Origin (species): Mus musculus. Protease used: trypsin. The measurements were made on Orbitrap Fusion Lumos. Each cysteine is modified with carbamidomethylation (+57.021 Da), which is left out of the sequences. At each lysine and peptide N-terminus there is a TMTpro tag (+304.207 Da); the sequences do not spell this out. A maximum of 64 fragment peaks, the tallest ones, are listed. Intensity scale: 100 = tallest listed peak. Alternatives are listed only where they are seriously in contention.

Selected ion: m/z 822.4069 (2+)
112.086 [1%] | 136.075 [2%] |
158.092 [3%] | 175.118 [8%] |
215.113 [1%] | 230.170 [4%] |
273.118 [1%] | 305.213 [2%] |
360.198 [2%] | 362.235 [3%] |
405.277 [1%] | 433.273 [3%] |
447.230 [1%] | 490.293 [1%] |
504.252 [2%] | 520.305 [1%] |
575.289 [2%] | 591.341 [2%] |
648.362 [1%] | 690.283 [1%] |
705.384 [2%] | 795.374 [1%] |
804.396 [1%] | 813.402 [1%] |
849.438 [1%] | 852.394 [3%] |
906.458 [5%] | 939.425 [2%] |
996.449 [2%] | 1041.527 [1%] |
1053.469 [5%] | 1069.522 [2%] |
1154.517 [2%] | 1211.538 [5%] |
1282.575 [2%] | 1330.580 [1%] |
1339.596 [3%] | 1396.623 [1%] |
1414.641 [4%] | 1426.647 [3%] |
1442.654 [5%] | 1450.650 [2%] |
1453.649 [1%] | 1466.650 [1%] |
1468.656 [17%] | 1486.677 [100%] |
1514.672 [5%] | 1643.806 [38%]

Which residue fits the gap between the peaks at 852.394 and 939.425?
Between the peaks lies a gap of 87.031, matching serine (S), for which the residue mass is 87.032.

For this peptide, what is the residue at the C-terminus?
R = arginine.

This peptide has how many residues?
The peptide is 17 residues long.

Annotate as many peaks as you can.
m/z 175.118: y1+ +R
m/z 360.198: y4+ +GAG
m/z 447.230: y5+ +S
m/z 504.252: y6+ +G
m/z 575.289: y7+ +A
m/z 795.374: y9+ +GY
m/z 852.394: y10+ +G
m/z 939.425: y11+ +S
m/z 996.449: y12+ +G
m/z 1053.469: y13+ +G
m/z 1154.517: y14+ +T
m/z 1211.538: y15+ +G
m/z 1282.575: y16+ +A
m/z 362.235: b1+ +G
m/z 433.273: b2+ +A
m/z 490.293: b3+ +G
m/z 591.341: b4+ +T
m/z 648.362: b5+ +G
m/z 705.384: b6+ +G
m/z 849.438: b8+ +SG
m/z 906.458: b9+ +G
m/z 1069.522: b10+ +Y
m/z 158.092: y1-NH3+
m/z 215.113: y2-NH3+
m/z 405.277: a2+
m/z 1041.527: a10+
m/z 813.402: parent-H2O++
m/z 1643.806: parent+
m/z 273.118: internal GTGG
m/z 112.086: R-NH3 immonium
m/z 136.075: Y immonium
m/z 305.213: whole tag

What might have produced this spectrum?
GAGTGGSGGYAGSGAGR - high

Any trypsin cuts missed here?
No missed cleavages.

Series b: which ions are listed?
b1, b2, b3, b4, b5, b6, b8, b9 and b10.

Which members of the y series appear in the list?
y1, y4, y5, y6, y7, y9, y10, y11, y12, y13, y14, y15 and y16.